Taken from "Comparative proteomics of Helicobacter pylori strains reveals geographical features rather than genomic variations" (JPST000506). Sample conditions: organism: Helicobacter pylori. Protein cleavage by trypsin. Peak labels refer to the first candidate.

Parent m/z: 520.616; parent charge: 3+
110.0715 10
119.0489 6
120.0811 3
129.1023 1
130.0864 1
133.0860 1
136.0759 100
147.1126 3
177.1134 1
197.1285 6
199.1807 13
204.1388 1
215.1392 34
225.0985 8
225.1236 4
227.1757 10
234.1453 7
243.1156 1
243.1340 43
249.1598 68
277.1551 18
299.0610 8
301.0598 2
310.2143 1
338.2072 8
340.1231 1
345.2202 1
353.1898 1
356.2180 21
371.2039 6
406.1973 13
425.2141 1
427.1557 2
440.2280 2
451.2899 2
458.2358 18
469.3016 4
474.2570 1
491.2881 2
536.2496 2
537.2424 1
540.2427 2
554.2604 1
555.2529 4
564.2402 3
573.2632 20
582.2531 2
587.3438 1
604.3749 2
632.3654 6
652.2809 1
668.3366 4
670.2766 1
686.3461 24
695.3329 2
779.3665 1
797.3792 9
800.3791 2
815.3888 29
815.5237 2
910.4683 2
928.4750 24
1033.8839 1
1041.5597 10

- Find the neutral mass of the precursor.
  Neutral mass: 1558.826 Da; formula: (m/z − 1.00728) × 3.

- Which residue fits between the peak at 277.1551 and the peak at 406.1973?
  Spacing 129.0422 -> glutamate (E), residue mass 129.0426.

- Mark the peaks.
  - y1, 147.1126
- y2, 234.1453
- y3, 371.2039
- y4, 458.2358
- y5, 573.2632
- y6, 686.3461
- y7, 815.3888
- y8, 928.4750
- y9, 1041.5597
- b2, 277.1551
- b3, 406.1973
- b5, 632.3654
- y1-H2O, 129.1023
- y1-NH3, 130.0864
- y3-H2O, 353.1898
- y4-H2O, 440.2280
- y5-H2O, 555.2529
- y6-H2O, 668.3366
- y7-H2O, 797.3792
- y8-H2O, 910.4683
- a2, 249.1598
- a5, 604.3749
- int(LL-CO), 199.1807
- int(IE-CO), 215.1392
- int(SH), 225.0985
- int(IE-H2O), 225.1236
- int(LL), 227.1757
- int(IE), 243.1340
- int(IEL-H2O), 338.2072
- int(DSH), 340.1231
- int(IEL), 356.2180
- int(DSHS), 427.1557
- int(IELL), 469.3016
- imm(H), 110.0715
- imm(Y), 136.0759

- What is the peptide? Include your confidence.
  YIELLLELDSHSK
Reliability: 99%

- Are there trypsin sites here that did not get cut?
  None present.

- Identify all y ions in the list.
  y1, y2, y3, y4, y5, y6, y7, y8 and y9.

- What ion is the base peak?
  The ion imm(Y) accounts for m/z 136.0759: the immonium ion of tyrosine.